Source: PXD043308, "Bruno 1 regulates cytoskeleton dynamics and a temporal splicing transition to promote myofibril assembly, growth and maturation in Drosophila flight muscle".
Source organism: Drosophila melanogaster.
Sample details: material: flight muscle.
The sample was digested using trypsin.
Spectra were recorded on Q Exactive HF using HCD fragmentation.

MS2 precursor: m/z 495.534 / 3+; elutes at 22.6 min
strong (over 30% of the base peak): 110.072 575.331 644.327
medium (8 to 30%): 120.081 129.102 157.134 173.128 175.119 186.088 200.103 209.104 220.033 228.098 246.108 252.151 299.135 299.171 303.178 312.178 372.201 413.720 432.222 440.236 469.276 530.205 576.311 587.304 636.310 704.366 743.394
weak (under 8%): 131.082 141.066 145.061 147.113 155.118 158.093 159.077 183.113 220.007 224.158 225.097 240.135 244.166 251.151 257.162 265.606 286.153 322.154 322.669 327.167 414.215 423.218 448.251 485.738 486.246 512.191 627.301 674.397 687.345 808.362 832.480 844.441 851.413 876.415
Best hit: AHSSM[Oxidation]M[Oxidation]GDGFEQR (0.99)
Modified residues: oxidation on M5 and oxidation on M6
Chemical formula: C58H89N19O23S2
Calculated mass: 1483.5820 Da
Matched intensity: 24%
Bond coverage: 7 of 12
Protein: Phosphoglycerate kinase (Pgk, Q01604)
Residues: 170-182
Peak labels:
110.072	imm(H)
120.081	imm(F)
158.093	y1-NH3
175.119	y1
209.104	b2
265.606	b5++
286.153	y2-NH3
303.178	y2
414.215	y3-H2O
432.222	y3
512.191	b5-H2O
530.205	b5
636.310	y5
808.362	y7